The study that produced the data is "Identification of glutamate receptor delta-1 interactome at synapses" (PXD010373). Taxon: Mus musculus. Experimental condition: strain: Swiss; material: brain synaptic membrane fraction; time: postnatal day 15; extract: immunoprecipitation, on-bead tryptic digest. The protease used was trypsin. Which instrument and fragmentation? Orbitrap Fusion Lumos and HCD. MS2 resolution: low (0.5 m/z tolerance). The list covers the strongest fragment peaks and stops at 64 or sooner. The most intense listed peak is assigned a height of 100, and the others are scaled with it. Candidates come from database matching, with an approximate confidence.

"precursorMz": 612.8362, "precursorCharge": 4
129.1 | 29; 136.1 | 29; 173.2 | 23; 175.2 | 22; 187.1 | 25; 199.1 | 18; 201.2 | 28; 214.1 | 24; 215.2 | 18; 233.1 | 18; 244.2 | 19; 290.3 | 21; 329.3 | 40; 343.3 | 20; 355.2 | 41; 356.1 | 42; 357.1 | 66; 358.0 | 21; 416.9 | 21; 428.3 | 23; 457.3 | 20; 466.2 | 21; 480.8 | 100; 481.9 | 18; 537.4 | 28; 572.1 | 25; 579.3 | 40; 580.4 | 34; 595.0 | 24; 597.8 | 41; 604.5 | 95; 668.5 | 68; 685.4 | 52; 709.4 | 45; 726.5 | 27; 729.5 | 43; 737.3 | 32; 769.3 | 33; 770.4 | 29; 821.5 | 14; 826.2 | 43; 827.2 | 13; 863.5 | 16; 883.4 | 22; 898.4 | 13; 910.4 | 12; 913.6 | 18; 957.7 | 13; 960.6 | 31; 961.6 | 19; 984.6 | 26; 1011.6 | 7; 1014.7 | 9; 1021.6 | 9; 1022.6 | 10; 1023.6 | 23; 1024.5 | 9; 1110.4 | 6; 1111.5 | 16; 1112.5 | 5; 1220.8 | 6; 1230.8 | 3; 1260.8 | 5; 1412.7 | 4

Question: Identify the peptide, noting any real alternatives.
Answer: GERQTIIDTVDPYPVGKPPLPR
Assignment confidence: 99%

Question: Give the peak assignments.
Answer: [(136.1, "immonium Y"), (175.2, "y1"), (187.1, "b2"), (290.3, "y5^2"), (343.3, "b6^2 or b3"), (457.3, "b8^2"), (480.8, "y9^2"), (572.1, "b5"), (579.3, "y5"), (668.5, "y12^2"), (685.4, "b6"), (726.5, "b20^3"), (826.2, "y15^2"), (863.5, "y8"), (913.6, "b8"), (960.6, "y9"), (961.6, "y9 isotope"), (1014.7, "b9"), (1023.6, "b19-H2O^2"), (1220.8, "y11")]

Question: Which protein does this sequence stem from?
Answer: Rap guanine nucleotide exchange factor 2 (Rapgef2, A0A0A6YWG7), residues 137 to 158.

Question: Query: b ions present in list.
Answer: b2, b5, b6, b8, b9 and b20.